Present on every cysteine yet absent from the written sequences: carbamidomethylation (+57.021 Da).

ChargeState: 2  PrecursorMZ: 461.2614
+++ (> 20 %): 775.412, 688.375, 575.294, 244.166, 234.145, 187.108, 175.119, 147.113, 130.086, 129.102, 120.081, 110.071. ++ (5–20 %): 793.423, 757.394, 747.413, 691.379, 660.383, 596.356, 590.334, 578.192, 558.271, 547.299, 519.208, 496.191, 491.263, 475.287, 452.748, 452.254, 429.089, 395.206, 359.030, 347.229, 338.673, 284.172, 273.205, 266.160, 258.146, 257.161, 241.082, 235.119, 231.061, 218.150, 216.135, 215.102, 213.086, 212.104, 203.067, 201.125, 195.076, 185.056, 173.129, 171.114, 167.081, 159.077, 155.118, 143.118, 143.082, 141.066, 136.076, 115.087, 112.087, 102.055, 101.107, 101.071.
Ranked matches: {"RVW[Trp->Kynurenin]ELSK": "85%"}
Molecular formula: C41H68N12O12
Theoretical neutral mass: 920.5080 Da
Error: +0.3 ppm
Explained intensity: 46%
Bond coverage: 3 of 6
Precursor neutral mass: 920.508 Da
Order not shown by the fragments: R1-E4
Explained peaks: y1 147.113 | y2 234.145 | y3 347.229 | b4 575.294 | b5 688.375 | b6 775.412 | y1-H2O 129.102 | y1-NH3 130.086 | y2-H2O 216.135 | b4-NH3 558.271 | b6-H2O 757.394 | a4 547.299 | a5 660.383 | a6 747.413 | precursor-H2O^2 452.254 | precursor-NH3^2 452.748 | immonium K 101.107 | immonium E 102.055 | immonium R-NH3 112.087

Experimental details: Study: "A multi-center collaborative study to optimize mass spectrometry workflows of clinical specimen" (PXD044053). Taxon: Homo sapiens. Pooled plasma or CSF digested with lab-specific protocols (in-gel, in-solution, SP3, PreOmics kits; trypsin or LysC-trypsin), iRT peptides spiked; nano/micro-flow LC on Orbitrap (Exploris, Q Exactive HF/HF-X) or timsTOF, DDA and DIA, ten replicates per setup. Enzyme: trypsin. Note that fragmentation was by HCD.